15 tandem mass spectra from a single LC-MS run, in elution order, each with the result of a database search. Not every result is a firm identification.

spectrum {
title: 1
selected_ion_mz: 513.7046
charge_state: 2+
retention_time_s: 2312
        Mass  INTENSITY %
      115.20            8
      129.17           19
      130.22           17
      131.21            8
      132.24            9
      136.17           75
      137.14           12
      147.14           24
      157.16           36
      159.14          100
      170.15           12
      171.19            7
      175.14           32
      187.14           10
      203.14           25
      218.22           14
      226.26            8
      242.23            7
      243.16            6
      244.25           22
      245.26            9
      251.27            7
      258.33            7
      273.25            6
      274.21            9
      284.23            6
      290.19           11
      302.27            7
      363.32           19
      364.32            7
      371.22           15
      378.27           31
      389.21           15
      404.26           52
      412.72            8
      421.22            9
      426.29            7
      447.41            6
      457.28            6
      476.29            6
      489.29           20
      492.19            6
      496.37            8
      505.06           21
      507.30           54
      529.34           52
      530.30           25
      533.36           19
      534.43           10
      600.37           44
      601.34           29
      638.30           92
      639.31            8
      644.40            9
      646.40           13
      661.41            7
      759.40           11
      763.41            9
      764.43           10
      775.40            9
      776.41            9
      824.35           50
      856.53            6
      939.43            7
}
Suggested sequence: SDWMEC(cam)AK (confident)
Modified residues: carbamidomethylation on C6
Annotation: 129.17 -> y1-H2O | 147.14 -> y1 | 159.14 -> W immonium | 175.14 -> a2 | 203.14 -> b2 | 218.22 -> y2 | 371.22 -> b3-H2O | 378.27 -> y3 | 389.21 -> b3 | 412.72 -> y6++ | 489.29 -> y4-H2O | 492.19 -> a4 | 505.06 -> prec-H2O++ | 507.30 -> y4 | 638.30 -> y5 | 639.31 -> y5 M+1 | 824.35 -> y6 | 939.43 -> y7

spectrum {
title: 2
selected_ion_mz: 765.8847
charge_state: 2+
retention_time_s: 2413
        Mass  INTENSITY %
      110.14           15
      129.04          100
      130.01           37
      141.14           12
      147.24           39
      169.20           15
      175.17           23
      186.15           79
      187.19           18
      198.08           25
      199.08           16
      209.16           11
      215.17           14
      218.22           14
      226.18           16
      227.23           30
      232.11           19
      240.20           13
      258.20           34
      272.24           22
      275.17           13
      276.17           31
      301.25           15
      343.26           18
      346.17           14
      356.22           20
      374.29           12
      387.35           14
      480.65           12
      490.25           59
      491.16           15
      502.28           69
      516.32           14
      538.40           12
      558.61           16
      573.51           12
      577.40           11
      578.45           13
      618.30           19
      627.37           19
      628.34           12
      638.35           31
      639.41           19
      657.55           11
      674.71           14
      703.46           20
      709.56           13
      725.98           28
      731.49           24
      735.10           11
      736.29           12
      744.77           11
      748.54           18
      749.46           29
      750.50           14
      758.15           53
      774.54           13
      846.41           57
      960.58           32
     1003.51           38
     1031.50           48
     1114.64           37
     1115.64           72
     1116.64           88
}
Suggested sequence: AC(cam)GKPINYHFAPR (probable)
Modified residues: carbamidomethylation on C2
Annotation: 110.14 -> H immonium | 175.17 -> y1 | 232.11 -> b2 | 272.24 -> y2 | 343.26 -> y3 | 490.25 -> y4 | 491.16 -> y4 M+1 | 627.37 -> y5 or b6 | 1114.64 -> y9

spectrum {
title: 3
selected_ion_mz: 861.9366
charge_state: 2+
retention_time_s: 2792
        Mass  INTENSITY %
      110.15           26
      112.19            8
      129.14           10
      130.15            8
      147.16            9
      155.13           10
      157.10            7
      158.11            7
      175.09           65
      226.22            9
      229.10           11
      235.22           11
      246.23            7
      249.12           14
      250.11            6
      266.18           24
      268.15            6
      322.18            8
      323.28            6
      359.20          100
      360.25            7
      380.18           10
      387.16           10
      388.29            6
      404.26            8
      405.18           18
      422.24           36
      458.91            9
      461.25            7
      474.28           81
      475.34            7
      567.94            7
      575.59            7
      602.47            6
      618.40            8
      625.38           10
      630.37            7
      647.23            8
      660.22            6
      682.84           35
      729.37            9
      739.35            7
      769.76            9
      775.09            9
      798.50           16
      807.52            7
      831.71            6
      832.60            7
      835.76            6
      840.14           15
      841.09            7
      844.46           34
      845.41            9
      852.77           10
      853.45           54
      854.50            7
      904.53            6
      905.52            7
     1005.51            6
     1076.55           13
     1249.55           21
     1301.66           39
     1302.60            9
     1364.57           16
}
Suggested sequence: HQRPQPTAFADDLAR (confident)
Modified residues: none
Annotation: 157.10 -> y1-H2O | 158.11 -> y1-NH3 | 175.09 -> y1 | 229.10 -> y2-NH3 | 246.23 -> y2 | 249.12 -> b2-NH3 | 266.18 -> b2 | 359.20 -> y3 | 360.25 -> y3 M+1 | 404.26 -> b3-H2O | 405.18 -> b3-NH3 | 422.24 -> b3 | 458.91 -> b8++ | 474.28 -> y4 | 475.34 -> y4 M+1 | 567.94 -> b10++ | 625.38 -> b11++ | 630.37 -> b5-NH3 | 647.23 -> b5 | 660.22 -> y6 | 682.84 -> b12++ | 729.37 -> y13++ | 739.35 -> b13++ | 775.09 -> b14++ | 807.52 -> y7 | 852.77 -> prec-H2O++ | 1076.55 -> y10 | 1249.55 -> b11 | 1301.66 -> y12 | 1302.60 -> y12 M+1 | 1364.57 -> b12

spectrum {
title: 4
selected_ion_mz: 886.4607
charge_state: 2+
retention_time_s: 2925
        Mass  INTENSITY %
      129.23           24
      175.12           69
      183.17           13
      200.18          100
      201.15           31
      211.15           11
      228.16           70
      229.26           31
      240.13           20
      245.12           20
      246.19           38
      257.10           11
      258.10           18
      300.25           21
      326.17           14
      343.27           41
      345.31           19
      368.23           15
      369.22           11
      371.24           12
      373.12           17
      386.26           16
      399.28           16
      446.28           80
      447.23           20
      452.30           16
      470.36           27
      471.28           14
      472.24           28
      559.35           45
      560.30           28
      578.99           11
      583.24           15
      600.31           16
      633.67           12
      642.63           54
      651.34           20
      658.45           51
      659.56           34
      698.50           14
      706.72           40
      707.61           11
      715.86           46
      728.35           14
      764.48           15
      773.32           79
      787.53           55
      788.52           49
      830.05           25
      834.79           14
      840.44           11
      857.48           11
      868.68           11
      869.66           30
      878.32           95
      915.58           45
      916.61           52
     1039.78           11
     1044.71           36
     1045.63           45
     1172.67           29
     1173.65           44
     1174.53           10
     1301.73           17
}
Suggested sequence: NLDEQQEKEVITVAR (confident)
Modified residues: none
Species: Salmonella phage
Annotation: 175.12 -> y1 | 200.18 -> a2 | 211.15 -> b2-NH3 | 228.16 -> b2 | 246.19 -> y2 | 326.17 -> b3-NH3 | 343.27 -> b3 | 345.31 -> y3 | 446.28 -> y4 | 447.23 -> y4 M+1 | 472.24 -> b4 | 559.35 -> y5 | 583.24 -> b5-NH3 | 600.31 -> b5 | 651.34 -> y11++ | 658.45 -> y6 | 728.35 -> b6 | 787.53 -> y7 | 840.44 -> b7-NH3 | 857.48 -> b7 | 878.32 -> prec-NH3++ | 915.58 -> y8 | 1044.71 -> y9 | 1172.67 -> y10

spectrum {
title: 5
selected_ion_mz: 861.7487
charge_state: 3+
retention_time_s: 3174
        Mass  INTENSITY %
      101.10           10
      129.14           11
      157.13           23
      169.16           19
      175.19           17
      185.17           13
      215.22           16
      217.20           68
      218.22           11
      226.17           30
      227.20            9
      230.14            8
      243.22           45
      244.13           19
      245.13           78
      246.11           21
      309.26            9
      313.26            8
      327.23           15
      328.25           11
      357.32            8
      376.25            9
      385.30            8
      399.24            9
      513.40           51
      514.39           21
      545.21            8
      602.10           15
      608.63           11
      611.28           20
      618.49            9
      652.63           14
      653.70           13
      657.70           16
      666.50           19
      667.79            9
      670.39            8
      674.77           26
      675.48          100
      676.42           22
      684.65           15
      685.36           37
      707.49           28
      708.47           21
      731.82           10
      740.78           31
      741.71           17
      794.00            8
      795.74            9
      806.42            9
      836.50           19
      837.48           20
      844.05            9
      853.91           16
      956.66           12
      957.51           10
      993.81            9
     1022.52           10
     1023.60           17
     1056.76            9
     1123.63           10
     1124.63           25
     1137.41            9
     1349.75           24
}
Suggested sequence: ALQTDAGQLTGGHYDVSGHTVHYR (probable)
Modified residues: none
Annotation: 175.19 -> y1 | 185.17 -> b2 | 313.26 -> b3 | 675.48 -> y5 | 676.42 -> y5 M+1 | 707.49 -> b14++ | 956.66 -> y8 | 1123.63 -> b22++

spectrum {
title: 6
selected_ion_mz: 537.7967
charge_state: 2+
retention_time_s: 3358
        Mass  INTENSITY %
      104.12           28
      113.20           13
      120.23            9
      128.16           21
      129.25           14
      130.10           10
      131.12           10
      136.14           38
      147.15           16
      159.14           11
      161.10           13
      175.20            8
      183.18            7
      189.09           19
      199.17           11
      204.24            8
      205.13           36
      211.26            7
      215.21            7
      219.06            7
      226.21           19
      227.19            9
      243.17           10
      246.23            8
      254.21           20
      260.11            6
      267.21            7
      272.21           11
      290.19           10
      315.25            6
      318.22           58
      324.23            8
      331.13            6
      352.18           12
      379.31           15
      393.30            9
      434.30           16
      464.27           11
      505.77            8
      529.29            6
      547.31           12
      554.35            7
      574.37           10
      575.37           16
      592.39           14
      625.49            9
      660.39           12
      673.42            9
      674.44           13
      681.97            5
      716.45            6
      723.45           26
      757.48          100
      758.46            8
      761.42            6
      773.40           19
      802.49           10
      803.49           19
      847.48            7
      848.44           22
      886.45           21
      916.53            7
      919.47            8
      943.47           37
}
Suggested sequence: M(ox)GLPLLTEGK (confident)
Modified residues: oxidation on M1
Annotation: 147.15 -> y1 | 204.24 -> y2 | 205.13 -> b2 | 290.19 -> a3 | 315.25 -> y3-H2O | 318.22 -> b3 | 379.31 -> y7++ | 434.30 -> y4 | 547.31 -> y5 | 660.39 -> y6 | 757.48 -> y7 | 758.46 -> y7 M+1

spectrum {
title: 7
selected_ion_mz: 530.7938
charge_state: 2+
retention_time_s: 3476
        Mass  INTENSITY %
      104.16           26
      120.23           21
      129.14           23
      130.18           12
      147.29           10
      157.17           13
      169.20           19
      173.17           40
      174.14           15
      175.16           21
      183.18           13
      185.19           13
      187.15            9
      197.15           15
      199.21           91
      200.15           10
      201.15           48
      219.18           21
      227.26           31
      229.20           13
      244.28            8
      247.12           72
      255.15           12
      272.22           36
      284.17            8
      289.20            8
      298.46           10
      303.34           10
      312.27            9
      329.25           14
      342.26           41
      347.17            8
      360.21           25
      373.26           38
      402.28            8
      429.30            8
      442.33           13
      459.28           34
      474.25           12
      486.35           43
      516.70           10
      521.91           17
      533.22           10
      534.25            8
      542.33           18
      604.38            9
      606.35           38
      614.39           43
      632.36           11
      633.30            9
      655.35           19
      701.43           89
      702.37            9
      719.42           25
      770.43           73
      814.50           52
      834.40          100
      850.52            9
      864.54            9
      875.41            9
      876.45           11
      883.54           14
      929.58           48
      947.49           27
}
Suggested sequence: ILDIM(ox)GLNR (confident)
Modified residues: oxidation on M5
Annotation: 157.17 -> y1-H2O | 175.16 -> y1 | 199.21 -> a2 | 227.26 -> b2 | 289.20 -> y2 | 342.26 -> b3 | 360.21 -> y6++ | 402.28 -> y3 | 459.28 -> y4 | 474.25 -> y8++ | 521.91 -> prec-H2O++ | 606.35 -> y5 | 719.42 -> y6 | 834.40 -> y7 | 947.49 -> y8

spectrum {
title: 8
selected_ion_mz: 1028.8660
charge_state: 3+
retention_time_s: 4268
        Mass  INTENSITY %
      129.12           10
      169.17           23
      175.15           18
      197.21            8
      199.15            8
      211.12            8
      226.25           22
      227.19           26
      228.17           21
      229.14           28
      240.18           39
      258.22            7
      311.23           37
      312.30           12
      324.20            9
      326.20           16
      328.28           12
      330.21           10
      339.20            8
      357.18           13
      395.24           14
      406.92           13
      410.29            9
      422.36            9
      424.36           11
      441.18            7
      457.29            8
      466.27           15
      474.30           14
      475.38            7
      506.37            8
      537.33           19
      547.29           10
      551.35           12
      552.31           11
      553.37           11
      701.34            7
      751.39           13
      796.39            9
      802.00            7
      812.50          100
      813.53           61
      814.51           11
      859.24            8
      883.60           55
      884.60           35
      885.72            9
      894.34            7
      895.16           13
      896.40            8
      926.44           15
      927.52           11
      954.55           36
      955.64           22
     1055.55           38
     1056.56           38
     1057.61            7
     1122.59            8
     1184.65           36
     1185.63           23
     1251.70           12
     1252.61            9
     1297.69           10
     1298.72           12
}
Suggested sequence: VQESEKPQPVEPEPAAAIETAAPQIAVER (confident)
Modified residues: none
Annotation: 175.15 -> y1 | 211.12 -> b2-NH3 | 339.20 -> b3-H2O | 357.18 -> b3 | 406.92 -> y7++ | 457.29 -> y4-NH3 | 474.30 -> y4 | 701.34 -> b6 | 812.50 -> y7 | 813.53 -> y7 M+1 | 859.24 -> b16++ | 883.60 -> y8 | 884.60 -> y8 M+1 | 894.34 -> b17++ | 926.44 -> b8 | 927.52 -> b8 M+1 | 954.55 -> y9 | 955.64 -> y9 M+1 | 1055.55 -> y10 | 1122.59 -> b10 | 1184.65 -> y11 | 1251.70 -> b11 | 1252.61 -> b11 M+1 | 1297.69 -> y12

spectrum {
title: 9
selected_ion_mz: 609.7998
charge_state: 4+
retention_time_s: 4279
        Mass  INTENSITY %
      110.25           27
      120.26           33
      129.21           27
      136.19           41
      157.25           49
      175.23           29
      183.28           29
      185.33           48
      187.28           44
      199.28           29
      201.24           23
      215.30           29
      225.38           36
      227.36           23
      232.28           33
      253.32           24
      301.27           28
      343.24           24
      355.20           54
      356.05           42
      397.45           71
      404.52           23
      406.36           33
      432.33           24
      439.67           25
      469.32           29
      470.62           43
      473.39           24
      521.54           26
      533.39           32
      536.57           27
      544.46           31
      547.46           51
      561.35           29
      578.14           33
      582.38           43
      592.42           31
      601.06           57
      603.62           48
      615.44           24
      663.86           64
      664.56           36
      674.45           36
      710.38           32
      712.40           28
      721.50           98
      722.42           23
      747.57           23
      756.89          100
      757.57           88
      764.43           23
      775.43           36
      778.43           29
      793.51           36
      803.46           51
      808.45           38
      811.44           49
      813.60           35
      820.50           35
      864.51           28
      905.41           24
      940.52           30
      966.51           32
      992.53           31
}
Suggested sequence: IM(ox)AHIQTIADGDLTHEIEAEGR (confident)
Modified residues: oxidation on M2
Annotation: 110.25 -> H immonium | 157.25 -> y1-H2O | 175.23 -> y1 | 232.28 -> y2 | 343.24 -> y3-H2O | 406.36 -> b7++ | 432.33 -> y4 | 469.32 -> b4 | 521.54 -> y9++ | 561.35 -> y5 | 582.38 -> b5 | 663.86 -> y12++ | 674.45 -> y6 | 710.38 -> b6 | 712.40 -> y13-H2O++ | 721.50 -> y13++ | 756.89 -> y14++ | 775.43 -> y21+++ | 803.46 -> y7 | 811.44 -> b7 | 813.60 -> y15++ | 940.52 -> y8

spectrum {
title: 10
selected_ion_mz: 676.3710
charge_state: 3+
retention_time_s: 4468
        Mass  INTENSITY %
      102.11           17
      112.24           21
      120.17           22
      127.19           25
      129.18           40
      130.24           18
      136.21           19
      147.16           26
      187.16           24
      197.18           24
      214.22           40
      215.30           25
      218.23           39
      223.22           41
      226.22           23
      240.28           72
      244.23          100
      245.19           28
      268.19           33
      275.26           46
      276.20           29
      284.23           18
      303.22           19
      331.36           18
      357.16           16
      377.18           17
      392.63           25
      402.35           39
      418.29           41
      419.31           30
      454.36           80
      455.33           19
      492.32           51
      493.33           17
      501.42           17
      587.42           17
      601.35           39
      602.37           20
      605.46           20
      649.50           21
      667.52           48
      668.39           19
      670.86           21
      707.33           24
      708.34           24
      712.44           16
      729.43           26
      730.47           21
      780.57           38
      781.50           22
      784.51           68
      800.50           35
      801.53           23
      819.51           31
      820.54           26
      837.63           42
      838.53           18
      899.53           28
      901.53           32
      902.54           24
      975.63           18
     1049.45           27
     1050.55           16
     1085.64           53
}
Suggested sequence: KPGLTLGIGC(cam)ETAQFPLPK (confident)
Modified residues: carbamidomethylation on C10
Annotation: 120.17 -> F immonium | 129.18 -> y1-H2O | 147.16 -> y1 | 226.22 -> b2 | 244.23 -> y2 | 357.16 -> y3 | 454.36 -> y4 | 455.33 -> y4 M+1 | 601.35 -> y5 | 602.37 -> y5 M+1 | 605.46 -> b12-H2O++ | 649.50 -> b7-H2O | 667.52 -> b7 | 668.39 -> b7 M+1 | 712.44 -> y6-NH3 | 729.43 -> y6 | 780.57 -> b8 | 781.50 -> b8 M+1 | 800.50 -> y7 | 801.53 -> y7 M+1 | 837.63 -> b9 | 838.53 -> b9 M+1 | 901.53 -> y8 | 902.54 -> y8 M+1

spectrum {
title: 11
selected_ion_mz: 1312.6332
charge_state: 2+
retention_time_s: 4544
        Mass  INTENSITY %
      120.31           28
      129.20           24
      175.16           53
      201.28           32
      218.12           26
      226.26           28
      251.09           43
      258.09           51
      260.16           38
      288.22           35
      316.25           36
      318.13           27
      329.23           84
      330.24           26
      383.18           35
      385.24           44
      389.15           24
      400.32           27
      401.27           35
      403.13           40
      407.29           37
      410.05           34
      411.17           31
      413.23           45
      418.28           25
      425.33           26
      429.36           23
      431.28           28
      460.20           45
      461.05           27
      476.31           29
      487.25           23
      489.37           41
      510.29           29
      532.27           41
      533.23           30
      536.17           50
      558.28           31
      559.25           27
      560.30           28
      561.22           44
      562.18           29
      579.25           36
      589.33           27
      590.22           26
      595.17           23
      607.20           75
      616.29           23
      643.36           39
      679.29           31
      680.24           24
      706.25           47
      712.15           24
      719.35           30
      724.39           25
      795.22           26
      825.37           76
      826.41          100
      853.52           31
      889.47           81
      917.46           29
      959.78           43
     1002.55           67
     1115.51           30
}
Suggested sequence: FMQEAVPEGTGGM(ox)SAIIGLDDASIAK (probable)
Modified residues: oxidation on M13
Annotation: 129.20 -> y1-H2O | 218.12 -> y2 | 251.09 -> a2 | 389.15 -> b3-H2O | 400.32 -> y4-H2O | 407.29 -> b3 | 418.28 -> y4 | 489.37 -> y5 | 536.17 -> b4 | 589.33 -> b5-H2O | 607.20 -> b5 | 706.25 -> b6 | 719.35 -> y7 | 889.47 -> y9 | 1002.55 -> y10 | 1115.51 -> y11

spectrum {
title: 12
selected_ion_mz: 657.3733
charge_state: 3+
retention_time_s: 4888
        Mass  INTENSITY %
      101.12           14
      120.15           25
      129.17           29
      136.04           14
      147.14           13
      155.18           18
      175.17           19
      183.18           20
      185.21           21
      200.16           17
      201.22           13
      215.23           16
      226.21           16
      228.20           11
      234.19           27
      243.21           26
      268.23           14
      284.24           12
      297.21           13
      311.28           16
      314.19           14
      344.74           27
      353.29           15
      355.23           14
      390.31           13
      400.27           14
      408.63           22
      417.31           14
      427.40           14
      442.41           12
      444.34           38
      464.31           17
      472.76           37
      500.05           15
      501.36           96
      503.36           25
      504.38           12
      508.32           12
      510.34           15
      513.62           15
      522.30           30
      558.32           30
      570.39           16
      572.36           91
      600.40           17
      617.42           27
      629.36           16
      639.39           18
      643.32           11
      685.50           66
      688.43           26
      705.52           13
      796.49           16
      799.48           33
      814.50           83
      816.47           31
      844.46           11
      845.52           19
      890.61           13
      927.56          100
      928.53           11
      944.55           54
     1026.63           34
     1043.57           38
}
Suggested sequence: KNFINAQQVIELAGPLSK (confident)
Modified residues: none
Annotation: 101.12 -> a1 | 120.15 -> F immonium | 129.17 -> y1-H2O | 147.14 -> y1 | 215.23 -> a2 | 226.21 -> b2-NH3 | 234.19 -> y2 | 243.21 -> b2 | 344.74 -> b6++ | 390.31 -> b3 | 444.34 -> y4 | 464.31 -> y9++ | 472.76 -> b8++ | 501.36 -> y5 | 503.36 -> b4 | 522.30 -> b9++ | 572.36 -> y6 | 600.40 -> b5-NH3 | 617.42 -> b5 | 643.32 -> b11++ | 685.50 -> y7 | 688.43 -> b6 | 796.49 -> y8-H2O | 799.48 -> b7-NH3 | 814.50 -> y8 | 816.47 -> b7 | 927.56 -> y9 | 928.53 -> y9 M+1 | 944.55 -> b8 | 1026.63 -> y10 | 1043.57 -> b9

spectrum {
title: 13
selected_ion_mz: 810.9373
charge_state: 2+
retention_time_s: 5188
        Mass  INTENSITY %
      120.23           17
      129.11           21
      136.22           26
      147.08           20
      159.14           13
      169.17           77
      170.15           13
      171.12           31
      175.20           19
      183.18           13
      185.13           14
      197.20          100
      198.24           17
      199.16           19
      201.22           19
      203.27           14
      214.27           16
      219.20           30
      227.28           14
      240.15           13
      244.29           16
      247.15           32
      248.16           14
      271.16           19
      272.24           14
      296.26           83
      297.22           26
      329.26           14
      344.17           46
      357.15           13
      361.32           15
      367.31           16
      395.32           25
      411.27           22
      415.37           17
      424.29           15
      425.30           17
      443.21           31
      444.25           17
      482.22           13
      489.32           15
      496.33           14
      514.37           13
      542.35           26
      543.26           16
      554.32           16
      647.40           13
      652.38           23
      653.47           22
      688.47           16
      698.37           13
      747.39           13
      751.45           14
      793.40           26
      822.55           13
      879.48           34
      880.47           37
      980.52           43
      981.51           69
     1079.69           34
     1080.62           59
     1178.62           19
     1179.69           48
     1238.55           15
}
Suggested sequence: DMPVVVTGAVYQLTK (confident)
Modified residues: none
Annotation: 129.11 -> y1-H2O | 136.22 -> Y immonium | 147.08 -> y1 | 219.20 -> a2 | 247.15 -> b2 | 248.16 -> y2 | 344.17 -> b3 | 361.32 -> y3 | 443.21 -> b4 | 489.32 -> y4 | 514.37 -> a5 | 542.35 -> b5 | 652.38 -> y5 | 751.45 -> y6 | 822.55 -> y7 | 879.48 -> y8 | 980.52 -> y9 | 1079.69 -> y10 | 1178.62 -> y11

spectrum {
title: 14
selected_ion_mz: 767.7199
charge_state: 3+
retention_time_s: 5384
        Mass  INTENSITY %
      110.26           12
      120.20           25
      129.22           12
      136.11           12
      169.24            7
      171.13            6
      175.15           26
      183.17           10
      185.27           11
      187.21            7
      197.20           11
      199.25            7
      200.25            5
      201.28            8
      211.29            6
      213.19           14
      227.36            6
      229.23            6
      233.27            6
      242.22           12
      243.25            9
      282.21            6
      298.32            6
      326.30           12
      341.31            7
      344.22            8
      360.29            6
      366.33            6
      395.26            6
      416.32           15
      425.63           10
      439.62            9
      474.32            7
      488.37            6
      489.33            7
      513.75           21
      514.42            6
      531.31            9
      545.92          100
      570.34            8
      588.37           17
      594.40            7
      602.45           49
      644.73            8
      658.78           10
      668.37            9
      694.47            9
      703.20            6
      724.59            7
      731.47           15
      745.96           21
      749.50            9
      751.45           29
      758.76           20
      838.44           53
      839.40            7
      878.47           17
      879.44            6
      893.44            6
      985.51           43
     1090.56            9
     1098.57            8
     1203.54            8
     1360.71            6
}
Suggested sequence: LGM(ox)LHYFPDLLFSGYDIQR (confident)
Modified residues: oxidation on M3
Annotation: 110.26 -> H immonium | 120.20 -> F immonium | 136.11 -> Y immonium | 171.13 -> b2 | 175.15 -> y1 | 366.33 -> b6++ | 416.32 -> y3 | 488.37 -> b8++ | 531.31 -> y4 | 545.92 -> b9++ | 602.45 -> b10++ | 658.78 -> b11++ | 694.47 -> y5 | 731.47 -> b6 | 751.45 -> y6 | 838.44 -> y7 | 839.40 -> y7 M+1 | 878.47 -> b7 | 879.44 -> b7 M+1 | 985.51 -> y8 | 1090.56 -> b9 | 1098.57 -> y9 | 1203.54 -> b10

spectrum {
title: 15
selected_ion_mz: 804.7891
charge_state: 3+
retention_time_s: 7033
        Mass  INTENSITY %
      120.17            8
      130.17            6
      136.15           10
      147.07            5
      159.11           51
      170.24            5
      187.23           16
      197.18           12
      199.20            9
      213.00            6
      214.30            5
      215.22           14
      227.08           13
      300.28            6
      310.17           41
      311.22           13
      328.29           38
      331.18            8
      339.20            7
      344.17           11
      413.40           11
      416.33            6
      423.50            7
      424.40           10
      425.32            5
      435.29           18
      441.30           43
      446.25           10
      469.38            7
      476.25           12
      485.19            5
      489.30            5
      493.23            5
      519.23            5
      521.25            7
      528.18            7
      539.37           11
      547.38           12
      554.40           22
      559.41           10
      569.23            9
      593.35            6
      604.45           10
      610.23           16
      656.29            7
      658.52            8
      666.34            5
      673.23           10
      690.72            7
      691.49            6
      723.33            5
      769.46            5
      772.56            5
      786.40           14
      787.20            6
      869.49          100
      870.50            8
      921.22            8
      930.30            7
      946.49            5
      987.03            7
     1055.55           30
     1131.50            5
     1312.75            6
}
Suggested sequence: ITLIIPTYNAGSLWPNVLDAIK (possible) / ITLIIPTYNAGSIWPNVLDAIK (possible)
Mass alone cannot separate the I and L versions.
Annotation (first sequence): 130.17 -> y1-NH3 | 136.15 -> Y immonium | 147.07 -> y1 | 159.11 -> W immonium | 187.23 -> a2 | 197.18 -> b2-H2O | 215.22 -> b2 | 300.28 -> a3 | 310.17 -> b3-H2O | 328.29 -> b3 | 331.18 -> y3 | 413.40 -> a4 | 435.29 -> y8++ | 441.30 -> b4 | 446.25 -> y4 | 554.40 -> b5 | 559.41 -> y5 | 658.52 -> y6 | 869.49 -> y8 | 870.50 -> y8 M+1 | 1055.55 -> y9 | 1312.75 -> y12

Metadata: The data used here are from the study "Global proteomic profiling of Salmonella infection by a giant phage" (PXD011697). Sample organism: Salmonella phage SPN3US. Sample conditions: material: cells; medium: M9CA medium with glucose. Proteins were subjected to digestion with trypsin. Instrument = Orbitrap Fusion Lumos. Fragment masses are of low resolution, good to about 0.5 m/z.